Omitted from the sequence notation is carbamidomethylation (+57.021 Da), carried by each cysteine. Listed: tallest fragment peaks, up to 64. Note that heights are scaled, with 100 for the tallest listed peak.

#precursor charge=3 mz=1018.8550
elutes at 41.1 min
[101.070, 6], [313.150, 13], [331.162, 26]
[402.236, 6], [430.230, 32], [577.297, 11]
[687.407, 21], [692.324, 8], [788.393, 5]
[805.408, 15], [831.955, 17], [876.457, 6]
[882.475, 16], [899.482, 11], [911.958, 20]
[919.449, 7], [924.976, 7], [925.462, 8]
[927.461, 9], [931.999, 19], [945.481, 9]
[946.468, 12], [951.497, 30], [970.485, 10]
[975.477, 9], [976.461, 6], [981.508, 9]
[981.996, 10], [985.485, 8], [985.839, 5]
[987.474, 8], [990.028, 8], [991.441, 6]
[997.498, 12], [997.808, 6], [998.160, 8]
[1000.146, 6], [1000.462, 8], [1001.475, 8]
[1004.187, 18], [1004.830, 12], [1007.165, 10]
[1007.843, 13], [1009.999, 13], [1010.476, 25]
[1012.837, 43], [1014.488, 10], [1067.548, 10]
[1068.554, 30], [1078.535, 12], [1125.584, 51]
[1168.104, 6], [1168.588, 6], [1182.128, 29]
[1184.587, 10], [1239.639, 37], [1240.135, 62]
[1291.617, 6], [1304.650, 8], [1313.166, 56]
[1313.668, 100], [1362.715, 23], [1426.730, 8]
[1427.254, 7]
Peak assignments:
- Q immonium, 101.070
- b3-18, 313.150
- b3, 331.162
- a4, 402.236
- b4, 430.230
- b5, 577.297
- y7, 687.407
- b6, 692.324
- b7-17, 788.393
- b7, 805.408
- y15^2, 831.955
- y16^2, 882.475
- y9, 899.482
- b8, 919.449
- y17^2, 931.999
- b9, 976.461
- b18^2, 1009.999
- p-18^3, 1012.837
- y20^2, 1068.554
- b19^2, 1078.535
- y21^2, 1125.584
- y22^2, 1182.128
- b21^2, 1184.587
- y23^2, 1239.639
- y23^2 iso1, 1240.135
- b12, 1291.617
- y24-17^2, 1304.650
- y24^2, 1313.166
- y24^2 iso1, 1313.668
- y25^2, 1362.715
- y26^2, 1426.730
Possible peptides:
  TTQVFDINGTDVTPRPLYHPDPLTGTAK - 0.99
Modifications: none
Elemental formula: C136H212N36O44
Monoisotopic mass: 3053.5458 Da
Error: -0.9 ppm
Intensity explained: 68%
Bond coverage: 14 of 27
Residues whose order the peaks leave open: T10-D11, P14-Y18, P20-D21, P22-K28

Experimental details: The sample: run type: standard. Fragment ions were generated by HCD. These are synthetic peptides, not a digest.